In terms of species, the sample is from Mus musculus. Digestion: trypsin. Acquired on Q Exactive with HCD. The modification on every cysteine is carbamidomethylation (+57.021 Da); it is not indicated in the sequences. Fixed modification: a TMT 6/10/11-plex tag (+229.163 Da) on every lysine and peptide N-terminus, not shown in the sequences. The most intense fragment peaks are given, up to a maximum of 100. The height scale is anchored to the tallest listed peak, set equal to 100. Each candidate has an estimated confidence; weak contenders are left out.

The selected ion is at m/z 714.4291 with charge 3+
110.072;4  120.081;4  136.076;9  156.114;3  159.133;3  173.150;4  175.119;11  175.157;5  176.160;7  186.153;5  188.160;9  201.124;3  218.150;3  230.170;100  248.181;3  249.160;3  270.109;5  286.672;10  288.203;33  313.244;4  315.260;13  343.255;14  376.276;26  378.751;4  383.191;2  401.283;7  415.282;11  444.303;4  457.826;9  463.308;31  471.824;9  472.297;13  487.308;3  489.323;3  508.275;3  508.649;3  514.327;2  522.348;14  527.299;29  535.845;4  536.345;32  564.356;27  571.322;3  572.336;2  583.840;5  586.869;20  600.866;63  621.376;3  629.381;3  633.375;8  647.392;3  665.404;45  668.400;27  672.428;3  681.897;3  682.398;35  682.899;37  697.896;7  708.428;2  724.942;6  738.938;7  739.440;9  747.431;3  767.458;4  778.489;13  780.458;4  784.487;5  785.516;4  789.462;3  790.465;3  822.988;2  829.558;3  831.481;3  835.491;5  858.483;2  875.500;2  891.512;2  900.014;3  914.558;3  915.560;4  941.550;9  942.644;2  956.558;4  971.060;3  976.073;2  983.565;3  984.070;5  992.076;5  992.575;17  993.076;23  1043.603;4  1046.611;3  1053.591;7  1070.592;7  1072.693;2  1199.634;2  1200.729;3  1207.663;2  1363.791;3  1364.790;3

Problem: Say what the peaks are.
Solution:
* 230.170 = whole tag
* 600.866 = b6^2+
* 665.404 = y4
* 682.899 = b7^2+ 13C
* 682.398 = b7^2+
* 536.345 = b5^2+
* 463.308 = y2
* 564.356 = y3
* 376.276 = y1
* 343.255 = b1
* 472.297 = b2
* 778.489 = y5
* 315.260 = a1
* 415.282 = b3^2+
* 941.550 = y6
* 471.824 = b4^2+
* 739.440 = b8^2+ 13C
* 136.076 = immonium Y
* 1070.592 = y7
* 738.938 = b8^2+
* 835.491 = y10^2+
* 780.458 = b9-18^2+
* 444.303 = a2
* 1200.729 = b6
* 789.462 = b9^2+
* 831.481 = b10-17^2+
* 900.014 = y11^2+
* 647.392 = y4-18
* 1364.790 = b7 13C
* 829.558 = b3
* 1363.791 = b7
* 487.308 = int(EK)
* 1199.634 = y8
* 942.644 = b4
* 708.428 = precursor-18^3+

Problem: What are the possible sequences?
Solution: {"IEKLEEYITTSK": 0.99}